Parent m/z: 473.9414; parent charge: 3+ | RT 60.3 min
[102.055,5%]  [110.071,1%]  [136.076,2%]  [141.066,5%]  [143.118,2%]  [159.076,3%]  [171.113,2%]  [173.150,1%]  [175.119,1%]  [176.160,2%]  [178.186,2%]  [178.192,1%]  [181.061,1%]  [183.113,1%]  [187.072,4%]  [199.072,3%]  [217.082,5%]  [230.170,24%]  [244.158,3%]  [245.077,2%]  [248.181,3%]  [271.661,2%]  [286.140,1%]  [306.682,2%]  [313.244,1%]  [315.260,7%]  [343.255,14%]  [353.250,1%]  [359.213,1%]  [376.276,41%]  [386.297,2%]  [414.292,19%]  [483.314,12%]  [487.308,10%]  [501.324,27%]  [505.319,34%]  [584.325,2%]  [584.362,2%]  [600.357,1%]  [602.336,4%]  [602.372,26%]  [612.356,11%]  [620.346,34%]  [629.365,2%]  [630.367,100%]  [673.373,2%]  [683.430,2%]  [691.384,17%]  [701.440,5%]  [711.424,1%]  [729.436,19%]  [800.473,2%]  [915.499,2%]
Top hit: (tmt)-IASEVADEK(tmt)
Conf.: 0.99
Close rivals: none
Modified residues: a TMT 6/10/11-plex tag on the N-terminus and a TMT 6/10/11-plex tag on K9
Formula: C56[13C]8H108N12[15N]2O21
Calculated mass: 1418.8023 Da
Matched intensity: 93%
Backbone bonds with an ion: 8 of 8
Protein: Glycerol-3-phosphate dehydrogenase [NAD(+)], cytoplasmic (GPD1, P21695)
Taxon: Homo sapiens
Neutral mass: 1418.802 Da
Specificity: one end was not made by the enzyme
Peak identities:
m/z 102.055: imm(E)
m/z 141.066: int AS-H2O
m/z 143.118: int VA-CO
m/z 159.076: int AS
m/z 171.113: int VA
m/z 187.072: int AD
m/z 199.072: int SE-H2O
m/z 217.082: int SE
m/z 230.170: tag ion
m/z 244.158: y2-H2O++
m/z 245.077: int DE
m/z 286.140: int VAD
m/z 315.260: a1
m/z 343.255: b1
m/z 376.276: y1
m/z 386.297: a2
m/z 414.292: b2
m/z 483.314: b3-H2O
m/z 487.308: y2-H2O
m/z 501.324: b3
m/z 505.319: y2
m/z 602.336: y3-H2O
m/z 602.372: a4
m/z 612.356: b4-H2O
m/z 620.346: y3
m/z 630.367: b4
m/z 673.373: y4-H2O
m/z 691.384: y4
m/z 701.440: a5
m/z 711.424: b5-H2O
m/z 729.436: b5
m/z 800.473: b6
m/z 915.499: b7

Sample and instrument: The biological material was derived from Homo sapiens. Cleavage enzyme: trypsin. Measured on Q Exactive (HCD).